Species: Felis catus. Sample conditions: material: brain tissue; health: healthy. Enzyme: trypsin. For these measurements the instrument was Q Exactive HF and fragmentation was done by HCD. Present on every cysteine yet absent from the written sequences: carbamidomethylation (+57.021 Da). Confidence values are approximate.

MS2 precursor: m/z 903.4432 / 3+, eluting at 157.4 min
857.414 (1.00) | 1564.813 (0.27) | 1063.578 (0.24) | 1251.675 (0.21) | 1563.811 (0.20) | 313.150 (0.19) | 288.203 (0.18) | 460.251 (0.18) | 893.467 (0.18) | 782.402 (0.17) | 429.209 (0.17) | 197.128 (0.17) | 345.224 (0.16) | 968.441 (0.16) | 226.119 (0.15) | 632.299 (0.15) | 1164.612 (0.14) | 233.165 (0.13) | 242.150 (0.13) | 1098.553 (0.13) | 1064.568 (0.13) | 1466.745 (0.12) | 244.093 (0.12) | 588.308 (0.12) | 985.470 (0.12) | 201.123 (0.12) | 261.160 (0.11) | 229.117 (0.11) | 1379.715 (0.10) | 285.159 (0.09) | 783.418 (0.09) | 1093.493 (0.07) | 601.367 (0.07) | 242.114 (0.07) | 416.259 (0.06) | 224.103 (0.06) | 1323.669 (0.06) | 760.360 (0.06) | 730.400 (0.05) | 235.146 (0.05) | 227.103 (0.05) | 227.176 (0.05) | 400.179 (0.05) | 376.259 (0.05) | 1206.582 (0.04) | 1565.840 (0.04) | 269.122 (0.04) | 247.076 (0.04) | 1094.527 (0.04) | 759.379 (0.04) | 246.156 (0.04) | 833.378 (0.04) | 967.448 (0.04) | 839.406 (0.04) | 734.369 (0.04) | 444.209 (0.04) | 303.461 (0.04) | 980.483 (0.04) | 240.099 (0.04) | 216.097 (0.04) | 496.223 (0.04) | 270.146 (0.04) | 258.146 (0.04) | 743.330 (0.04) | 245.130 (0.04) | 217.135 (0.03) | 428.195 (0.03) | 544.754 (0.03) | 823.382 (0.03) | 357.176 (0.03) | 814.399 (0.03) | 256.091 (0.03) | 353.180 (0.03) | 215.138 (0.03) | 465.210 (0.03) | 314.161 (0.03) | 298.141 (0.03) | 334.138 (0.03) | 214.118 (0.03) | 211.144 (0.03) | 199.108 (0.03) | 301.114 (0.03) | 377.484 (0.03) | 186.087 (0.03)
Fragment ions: y8 at 857.414, y4 at 460.251, y8 2+ at 429.209, y3 at 345.224, y9-NH3 at 968.441, y6 at 632.299, a2 at 233.165, y10 at 1098.553, y9 at 985.470, b2 at 261.160, y7 at 760.360, y2 at 246.156, y8-H2O at 839.406, b7 at 734.369, int. SGI at 258.146, y7-NH3 at 743.330, int. QGD at 301.114
Best hit: LFTSGIDLMDMASDILQPQGDDVAR, probability 90%
Modifications: none; Precursor mass error: +9.0 ppm; Protein: Enoyl-CoA hydratase 1 (ECH1, A0ABI8AAK7); Protein positions: 105-129; Stretches of unproven order: L1-F2, T3-D7, L8-I15, G20-D21, A24-R25
Likely also present: AAVPSGASTGIYEALELR, 2+, precursor 902.98. Ions: b3 at 242.150, y2 at 288.203, y5 at 601.367, y7 at 893.467, y9 at 1063.578, y13 at 1379.715, y14 at 1466.745, y15 at 1563.811